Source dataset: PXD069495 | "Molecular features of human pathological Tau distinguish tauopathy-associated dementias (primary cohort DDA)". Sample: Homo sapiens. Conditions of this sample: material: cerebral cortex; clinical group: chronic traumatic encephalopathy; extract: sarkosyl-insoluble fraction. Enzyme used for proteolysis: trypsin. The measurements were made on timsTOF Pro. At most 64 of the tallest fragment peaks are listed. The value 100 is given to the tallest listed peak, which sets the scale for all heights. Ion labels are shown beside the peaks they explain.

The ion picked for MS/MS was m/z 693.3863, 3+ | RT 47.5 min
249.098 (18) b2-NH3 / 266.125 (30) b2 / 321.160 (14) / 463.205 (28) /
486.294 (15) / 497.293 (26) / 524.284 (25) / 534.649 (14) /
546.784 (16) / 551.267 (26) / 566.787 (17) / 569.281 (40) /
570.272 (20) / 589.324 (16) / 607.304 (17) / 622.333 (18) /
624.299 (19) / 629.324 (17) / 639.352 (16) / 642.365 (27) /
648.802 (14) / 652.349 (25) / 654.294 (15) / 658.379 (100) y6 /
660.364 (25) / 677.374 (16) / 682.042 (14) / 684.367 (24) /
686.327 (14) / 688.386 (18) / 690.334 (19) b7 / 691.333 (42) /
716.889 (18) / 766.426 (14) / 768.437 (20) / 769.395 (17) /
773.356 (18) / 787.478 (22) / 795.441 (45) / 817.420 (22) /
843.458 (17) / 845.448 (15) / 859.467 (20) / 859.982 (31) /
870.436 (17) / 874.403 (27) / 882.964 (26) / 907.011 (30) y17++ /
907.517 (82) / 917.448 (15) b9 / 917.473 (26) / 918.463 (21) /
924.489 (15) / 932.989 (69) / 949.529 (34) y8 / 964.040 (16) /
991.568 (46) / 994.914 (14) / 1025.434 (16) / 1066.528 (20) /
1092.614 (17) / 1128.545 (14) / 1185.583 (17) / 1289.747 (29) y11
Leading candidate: HQPGGGK(+27.99)VQIVYKPVDLSK
Match confidence: doubtful
Precursor neutral mass: 2077.137 Da